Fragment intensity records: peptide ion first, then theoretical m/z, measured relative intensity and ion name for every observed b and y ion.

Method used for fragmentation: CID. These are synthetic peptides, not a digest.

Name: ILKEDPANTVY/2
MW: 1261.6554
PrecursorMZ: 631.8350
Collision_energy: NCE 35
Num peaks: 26
182.081 3 y1
227.175 6 b2
281.150 7 y2
300.174 1 b5^2
355.270 5 b3
382.197 2 y3
384.219 2 b7^2
441.240 5 b8^2
484.313 11 b4
491.764 34 b9^2
496.240 5 y4
518.751 16 y9^2
541.298 100 b10^2
567.277 1 y5
575.293 3 y10^2
599.340 44 b5
664.330 25 y6
696.393 3 b6
767.430 9 b7
779.357 2 y7
881.473 14 b8
908.400 4 y8
982.520 17 b9
1036.495 16 y9
1081.589 17 b10
1149.579 1 y10

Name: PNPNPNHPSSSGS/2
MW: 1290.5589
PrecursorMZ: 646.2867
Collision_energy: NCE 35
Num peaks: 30
212.103 23 b2
250.103 1 y3
309.156 2 b3
329.643 1 y7^2
337.135 1 y4
386.180 1 b7^2
386.665 1 y8^2
423.199 8 b4
424.167 2 y5
434.707 1 b8^2
435.191 1 y9^2
478.223 1 b9^2
492.212 1 y10^2
520.251 2 b5
521.220 66 y6
540.739 70 y11^2
565.255 4 b11^2
593.765 7 b12^2
597.760 15 y12^2
634.294 3 b6
658.279 3 y7
771.353 51 b7
772.322 20 y8
868.406 1 b8
869.375 42 y9
955.438 2 b9
983.418 2 y10
1042.470 1 b10
1080.470 100 y11
1194.513 1 y12

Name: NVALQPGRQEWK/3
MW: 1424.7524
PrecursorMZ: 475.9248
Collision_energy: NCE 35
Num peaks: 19
147.113 1 y1
214.119 15 b2
285.156 3 b3
295.650 1 y4^2
333.192 2 y2
398.240 1 b4
402.212 1 y6^2
418.741 1 b8^2
450.738 5 y7^2
514.767 3 y8^2
526.298 1 b5
547.291 1 b10^2
571.309 19 y9^2
606.828 100 y10^2
640.331 1 b11^2
656.362 1 y11^2
680.373 1 b7
803.416 1 y6
900.469 1 y7

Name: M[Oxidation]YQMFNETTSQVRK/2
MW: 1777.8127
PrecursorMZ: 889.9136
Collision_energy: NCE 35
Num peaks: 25
303.214 8 y2
311.106 4 b2
402.282 8 y3
410.238 9 y7^2
439.165 10 b3
474.759 8 y8^2
530.341 11 y4
570.205 19 b4
605.315 11 y10^2
617.373 52 y5
717.273 26 b5
718.421 100 y6
816.396 23 y13^2
816.861 23 b13^2
819.468 49 y7
831.316 16 b6
948.511 31 y8
960.359 20 b7
1062.554 46 y9
1162.454 6 b9
1209.622 35 y10
1377.545 8 b11
1476.613 7 b12
1631.785 5 y13
1632.714 5 b13

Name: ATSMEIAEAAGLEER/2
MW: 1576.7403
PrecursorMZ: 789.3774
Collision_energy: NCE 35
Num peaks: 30
260.124 1 b3
304.162 8 y2
373.196 1 y7^2
391.165 1 b4
433.204 26 y3
473.235 1 y9^2
520.207 4 b5
546.288 17 y4
594.299 1 y11^2
603.310 100 y5
633.291 13 b6
659.819 2 y12^2
674.347 49 y6
703.335 3 y13^2
704.328 13 b7
745.384 36 y7
753.859 1 y14^2
833.371 16 b8
874.427 34 y8
904.408 26 b9
945.464 50 y9
975.445 53 b10
1032.467 13 b11
1058.548 19 y10
1145.551 22 b12
1187.590 8 y11
1274.593 7 b13
1318.631 1 y12
1403.636 4 b14
1405.663 1 y13

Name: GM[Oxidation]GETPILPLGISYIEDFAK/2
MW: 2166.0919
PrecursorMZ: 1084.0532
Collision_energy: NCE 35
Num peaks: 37
365.218 3 y3
391.128 1 b4
480.245 3 y4
492.176 10 b5
589.229 1 b6
609.288 6 y5
628.332 1 y11^2
676.858 2 y12^2
702.313 10 b7
722.372 4 y6
733.401 11 y13^2
815.397 46 b8
838.469 17 y15^2
885.435 5 y7
888.993 12 y16^2
912.450 2 b9
953.514 3 y17^2
972.467 20 y8
982.025 1 y18^2
1025.534 8 b10
1055.542 1 y19^2
1085.551 1 y9
1142.573 12 y10
1195.639 6 b12
1255.657 2 y11
1282.671 3 b13
1352.710 100 y12
1445.734 1 b14
1465.794 23 y13
1558.819 1 b15
1578.878 1 y14
1675.931 17 y15
1687.861 1 b16
1776.978 4 y16
1802.888 1 b17
1949.957 1 b18
1963.042 1 y18

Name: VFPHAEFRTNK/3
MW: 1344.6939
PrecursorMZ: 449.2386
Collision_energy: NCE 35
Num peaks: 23
131.081 1 y2^2
147.113 1 y1
241.132 1 b4^2
247.144 8 b2
261.156 1 y2
333.190 4 y5^2
341.171 1 b6^2
344.197 1 b3
362.203 1 y3
397.711 1 y6^2
414.706 1 b7^2
433.230 1 y7^2
481.256 1 b4
492.756 1 b8^2
501.759 1 y8^2
543.280 1 b9^2
550.286 100 y9^2
600.301 1 b10^2
623.820 1 y10^2
665.373 1 y5
681.336 1 b6
794.416 1 y6
865.453 1 y7

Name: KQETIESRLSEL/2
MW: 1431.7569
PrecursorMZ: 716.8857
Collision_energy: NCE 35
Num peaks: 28
257.161 6 b2
261.145 1 y2
348.177 2 y3
365.193 1 b6^2
386.203 8 b3
417.222 1 y7^2
461.261 2 y4
486.759 7 b8^2
487.251 5 b4
524.288 1 y9^2
543.301 11 b9^2
586.817 19 b10^2
600.335 13 b5
617.362 10 y5
651.338 100 b11^2
652.838 15 y11^2
704.394 57 y6
729.378 15 b6
816.410 5 b7
833.436 65 y7
946.520 36 y8
972.511 7 b8
1047.568 57 y9
1085.595 5 b9
1172.627 3 b10
1176.611 76 y10
1301.670 1 b11
1304.669 77 y11

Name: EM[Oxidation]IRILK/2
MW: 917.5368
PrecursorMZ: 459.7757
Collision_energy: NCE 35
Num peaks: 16
147.113 26 y1
260.197 19 y2
273.639 1 b4^2
277.085 8 b2
321.737 1 y5^2
330.181 4 b5^2
373.281 6 y3
386.723 10 b6^2
390.169 2 b3
395.254 51 y6^2
529.382 20 y4
546.270 10 b4
642.466 31 y5
659.354 23 b5
772.439 100 b6
789.502 1 y6

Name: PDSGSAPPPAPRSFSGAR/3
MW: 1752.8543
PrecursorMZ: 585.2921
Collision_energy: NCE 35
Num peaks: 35
175.119 1 y1
213.087 5 b2
246.156 1 y2
269.143 1 y5^2
300.119 4 b3
303.178 1 y3
357.140 3 b4
390.210 1 y4
439.236 3 y8^2
444.173 4 b5
474.754 1 y9^2
515.210 9 b6
537.278 2 y5
571.807 8 y11^2
609.299 1 b13^2
612.262 2 b7
620.333 100 y12^2
624.310 1 y6
655.852 12 y13^2
699.368 11 y14^2
709.315 1 b8
726.349 1 b15^2
727.879 16 y15^2
771.395 43 y16^2
790.379 1 b17^2
806.368 1 b9
828.908 14 y17^2
877.405 1 b10
877.464 1 y8
948.501 1 y9
974.458 1 b11
1045.554 1 y10
1142.607 1 y11
1239.659 1 y12
1364.659 1 b14

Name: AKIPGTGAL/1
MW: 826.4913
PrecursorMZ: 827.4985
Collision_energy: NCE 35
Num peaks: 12
260.160 1 y3
313.223 1 b3
361.208 1 y4
410.276 1 b4
418.230 1 y5
467.298 1 b5
515.282 100 y6
568.345 3 b6
625.367 2 b7
628.366 17 y7
696.404 8 b8
756.461 1 y8